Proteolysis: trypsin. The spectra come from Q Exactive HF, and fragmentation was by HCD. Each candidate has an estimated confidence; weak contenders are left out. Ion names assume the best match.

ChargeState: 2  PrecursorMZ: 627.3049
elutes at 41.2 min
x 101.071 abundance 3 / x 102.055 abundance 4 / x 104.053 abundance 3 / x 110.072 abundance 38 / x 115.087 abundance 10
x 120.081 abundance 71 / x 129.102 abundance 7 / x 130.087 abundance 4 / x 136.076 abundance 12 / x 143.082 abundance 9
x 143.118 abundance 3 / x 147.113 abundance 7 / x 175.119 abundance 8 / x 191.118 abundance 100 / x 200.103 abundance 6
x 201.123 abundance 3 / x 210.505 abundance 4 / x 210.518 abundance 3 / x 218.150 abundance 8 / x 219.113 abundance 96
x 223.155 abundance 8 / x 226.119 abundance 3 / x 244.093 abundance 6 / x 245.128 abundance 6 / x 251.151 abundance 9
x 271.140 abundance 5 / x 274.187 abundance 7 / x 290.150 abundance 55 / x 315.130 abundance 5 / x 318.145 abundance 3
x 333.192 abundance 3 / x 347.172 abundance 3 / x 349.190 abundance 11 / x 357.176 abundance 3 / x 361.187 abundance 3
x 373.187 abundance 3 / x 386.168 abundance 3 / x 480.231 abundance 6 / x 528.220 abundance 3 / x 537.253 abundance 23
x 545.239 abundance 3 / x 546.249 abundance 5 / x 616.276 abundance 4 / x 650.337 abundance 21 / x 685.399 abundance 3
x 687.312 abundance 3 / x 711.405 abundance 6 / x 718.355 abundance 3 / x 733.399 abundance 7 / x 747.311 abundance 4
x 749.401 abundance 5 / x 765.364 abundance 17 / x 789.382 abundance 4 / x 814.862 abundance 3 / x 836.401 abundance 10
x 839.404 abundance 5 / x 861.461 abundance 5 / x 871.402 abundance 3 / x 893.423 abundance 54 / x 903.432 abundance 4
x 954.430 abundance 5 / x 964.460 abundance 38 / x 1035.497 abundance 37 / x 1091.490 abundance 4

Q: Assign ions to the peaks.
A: y1 +K (147.113) | y2 +A (218.150) | y3 +M (349.190) | y4 +M (480.231) | y5 +G (537.253) | y6 +I (650.337) | y7 +D (765.364) | y8 +A (836.401) | y9 +G (893.423) | y10 +A (964.460) | y11 +A (1035.497) | b2 +AF (219.113) | b3 +A (290.150) | b4 +A (361.187) | y1-H2O (129.102) | y1-NH3 (130.087) | y2-NH3 (201.123) | a2 (191.118) | a4 (333.192) | int. AA-CO (115.087) | int. AA (143.082) | int. AAG (200.103) | int. GAD (244.093) | int. AAGA (271.140) | int. AGAD (315.130) | int. FAAG (347.172) | int. GADI (357.176) | imm M (104.053) | imm F (120.081)

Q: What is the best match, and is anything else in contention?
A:
* AFAAGADIGMMAK - 0.99

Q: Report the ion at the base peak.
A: m/z 191.118 is a2: the first 2 residues (AF), charge 1+, minus CO.

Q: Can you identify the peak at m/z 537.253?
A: What appears at m/z 537.253 is y5, namely the last 5 residues (GMMAK), charge 1+.

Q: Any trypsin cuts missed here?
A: None.

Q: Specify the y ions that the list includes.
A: y1, y2, y3, y4, y5, y6, y7, y8, y9, y10 and y11.